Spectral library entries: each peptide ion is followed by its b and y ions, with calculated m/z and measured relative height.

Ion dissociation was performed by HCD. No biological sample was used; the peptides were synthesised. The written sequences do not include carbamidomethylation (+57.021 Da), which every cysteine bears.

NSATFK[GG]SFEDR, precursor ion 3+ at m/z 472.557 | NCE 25
175.12 / 10 <y1+>
202.08 / 23 <b2+>
273.12 / 8 <b3+>
283.63 / 5 <y4++>
290.15 / 16 <y2+>
327.15 / 3 <y5++>
374.17 / 6 <b4+>
382.19 / 3 <b6++>
419.19 / 41 <y3+>
448.22 / 26 <y6++>
521.24 / 4 <b5+>
521.75 / 34 <y7++>
563.76 / 5 <b9++>
566.26 / 39 <y4+>
572.28 / 36 <y8++>
607.79 / 23 <y9++>
651.31 / 20 <y10++>
653.29 / 100 <y5+>
850.41 / 1 <b7+>
895.43 / 19 <y6+>
1042.50 / 6 <y7+>
1143.54 / 2 <y8+>

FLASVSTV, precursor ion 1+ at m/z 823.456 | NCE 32
118.09 / 1 <y1+>
219.13 / 10 <y2+>
261.16 / 100 <b2+>
306.17 / 8 <y3+>
332.20 / 40 <b3+>
419.23 / 22 <b4+>
518.30 / 3 <b5+>
605.33 / 1 <b6+>

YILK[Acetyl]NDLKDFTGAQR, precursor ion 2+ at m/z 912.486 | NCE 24
175.12 / 6 <y1+>
277.15 / 25 <b2+>
390.24 / 6 <b3+>
431.24 / 16 <y4+>
532.28 / 15 <y5+>
560.34 / 17 <b4+>
632.82 / 4 <y11++>
674.39 / 4 <b5+>
679.35 / 39 <y6+>
717.87 / 43 <y12++>
774.41 / 100 <y13++>
789.41 / 20 <b6+>
794.38 / 40 <y7+>
830.95 / 6 <y14++>
902.50 / 4 <b7+>
922.47 / 27 <y8+>
1035.56 / 32 <y9+>
1145.62 / 18 <b9+>
1150.59 / 22 <y10+>
1264.63 / 46 <y11+>
1292.69 / 4 <b10+>
1434.73 / 15 <y12+>
1547.82 / 12 <y13+>

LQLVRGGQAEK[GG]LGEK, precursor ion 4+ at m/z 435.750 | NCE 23
147.11 / 10 <y1+>
242.15 / 37 <b2+>
333.18 / 27 <y3+>
344.70 / 4 <y5++>
355.23 / 3 <b3+>
409.22 / 5 <y6++>
426.76 / 4 <b8++>
429.57 / 4 <y11+++>
432.25 / 7 <b11+++>
444.74 / 3 <y7++>
446.26 / 27 <y4+>
462.27 / 12 <b9++>
462.59 / 14 <y12+++>
469.94 / 3 <b12+++>
500.28 / 100 <y13+++>
526.80 / 3 <b10++>
531.96 / 6 <b14+++>
542.97 / 39 <y14+++>
643.84 / 3 <y11++>
688.40 / 14 <y5+>
817.44 / 7 <y6+>
888.48 / 3 <y7+>

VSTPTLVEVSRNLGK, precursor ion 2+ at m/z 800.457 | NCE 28
147.11 / 10 <y1+>
204.13 / 10 <y2+>
656.88 / 100 <y12++>
674.39 / 10 <y6+>
698.41 / 29 <b7+>
698.89 / 14 <b13++>
707.41 / 33 <y13++>
750.92 / 10 <y14++>
773.46 / 10 <y7+>
902.51 / 24 <y8+>
1001.57 / 29 <y9+>
1114.66 / 5 <y10+>
1312.76 / 19 <y12+>

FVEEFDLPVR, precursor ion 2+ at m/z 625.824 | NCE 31
175.12 / 13 <y1+>
247.14 / 41 <b2+>
274.19 / 2 <y2+>
371.24 / 32 <y3+>
373.71 / 2 <y6++>
376.19 / 12 <b3+>
484.32 / 41 <y4+>
505.23 / 6 <b4+>
599.35 / 23 <y5+>
746.42 / 33 <y6+>
767.32 / 1 <b6+>
875.46 / 32 <y7+>
1004.50 / 100 <y8+>
1103.57 / 6 <y9+>

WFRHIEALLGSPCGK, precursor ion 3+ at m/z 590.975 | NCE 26
204.13 / 3 <y2+>
314.16 / 4 <b4++>
359.68 / 6 <y7++>
370.70 / 7 <b5++>
435.22 / 34 <b6++>
461.22 / 25 <y4+>
470.74 / 100 <b7++>
527.29 / 94 <b8++>
548.25 / 13 <y5+>
583.83 / 36 <b9++>
605.27 / 98 <y6+>
612.34 / 11 <b10++>
627.32 / 14 <b4+>
655.85 / 5 <b11++>
718.36 / 57 <y7+>
740.40 / 5 <b5+>
784.40 / 3 <b13++>
792.92 / 7 <y14++>
831.44 / 13 <y8+>
869.44 / 6 <b6+>
902.48 / 16 <y9+>
940.48 / 14 <b7+>
1031.52 / 6 <y10+>
1053.56 / 15 <b8+>

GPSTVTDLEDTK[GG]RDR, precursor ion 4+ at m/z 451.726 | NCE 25
155.08 / 10 <b2+>
175.12 / 5 <y1+>
242.11 / 4 <b3+>
343.16 / 6 <b4+>
382.87 / 15 <y8+++>
395.22 / 18 <y5++>
421.21 / 3 <y9+++>
442.23 / 12 <b5+>
452.73 / 38 <y6++>
454.89 / 7 <y10+++>
517.25 / 100 <y7++>
543.28 / 3 <b6+>
573.80 / 57 <y8++>
631.31 / 75 <y9++>
658.30 / 17 <b7+>
681.83 / 47 <y10++>
731.37 / 22 <y11++>

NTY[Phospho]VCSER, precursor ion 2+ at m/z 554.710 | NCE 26
175.12 / 13 <y1+>
216.10 / 33 <b2+>
304.16 / 7 <y2+>
391.19 / 32 <y3+>
459.13 / 17 <b3+>
497.69 / 61 <y7++>
551.22 / 71 <y4+>
558.20 / 10 <b4+>
650.29 / 84 <y5+>
893.32 / 100 <y6+>
994.37 / 6 <y7+>

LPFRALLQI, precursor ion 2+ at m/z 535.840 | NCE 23
132.10 / 17 <y1+>
211.14 / 9 <b2+>
260.16 / 38 <y2+>
349.72 / 8 <b6++>
373.24 / 13 <y3+>
406.26 / 15 <b7++>
470.29 / 100 <b8++>
479.30 / 73 <y8++>
514.31 / 4 <b4+>
585.35 / 6 <b5+>
698.43 / 39 <b6+>
713.47 / 3 <y6+>
811.52 / 91 <b7+>
860.54 / 19 <y7+>
939.58 / 32 <b8+>
957.59 / 19 <y8+>

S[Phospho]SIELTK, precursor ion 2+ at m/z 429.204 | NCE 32
147.11 / 76 <y1+>
248.16 / 66 <y2+>
302.19 / 12 <y5++>
361.24 / 39 <y3+>
490.29 / 100 <y4+>
603.37 / 50 <y5+>
690.40 / 30 <y6+>

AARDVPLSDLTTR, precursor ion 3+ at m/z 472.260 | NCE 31
175.12 / 12 <y1+>
207.61 / 2 <b4++>
245.65 / 2 <y4++>
257.14 / 6 <b5++>
276.17 / 10 <y2+>
305.67 / 93 <b6++>
362.21 / 6 <b7++>
377.21 / 47 <y3+>
405.73 / 5 <b8++>
414.21 / 20 <b4+>
451.75 / 4 <y8++>
463.24 / 3 <b9++>
490.30 / 50 <y4+>
513.28 / 92 <b5+>
605.33 / 40 <y5+>
610.33 / 2 <b6+>
672.37 / 3 <y12++>
692.36 / 100 <y6+>
723.41 / 26 <b7+>
805.44 / 12 <y7+>
810.45 / 4 <b8+>
902.49 / 2 <y8+>
925.47 / 17 <b9+>

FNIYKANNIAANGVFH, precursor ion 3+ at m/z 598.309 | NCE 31
156.08 / 100 <y1+>
262.12 / 17 <b2+>
303.15 / 16 <y2+>
375.20 / 4 <b3+>
402.21 / 2 <y3+>
459.24 / 4 <y4+>
483.25 / 3 <b8++>
538.27 / 1 <b4+>
573.28 / 6 <y5+>
628.33 / 2 <y12++>
644.32 / 10 <y6+>
709.86 / 5 <y13++>
715.35 / 18 <y7+>
823.43 / 1 <y15++>
851.44 / 2 <b7+>
965.48 / 8 <b8+>
1127.56 / 1 <y11+>

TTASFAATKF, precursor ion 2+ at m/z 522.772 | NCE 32
166.09 / 64 <y1+>
203.10 / 79 <b2+>
294.18 / 66 <y2+>
395.23 / 33 <y3+>
466.27 / 37 <y4+>
537.30 / 33 <y5+>
684.37 / 35 <y6+>
771.40 / 54 <y7+>
842.44 / 100 <y8+>
943.49 / 19 <y9+>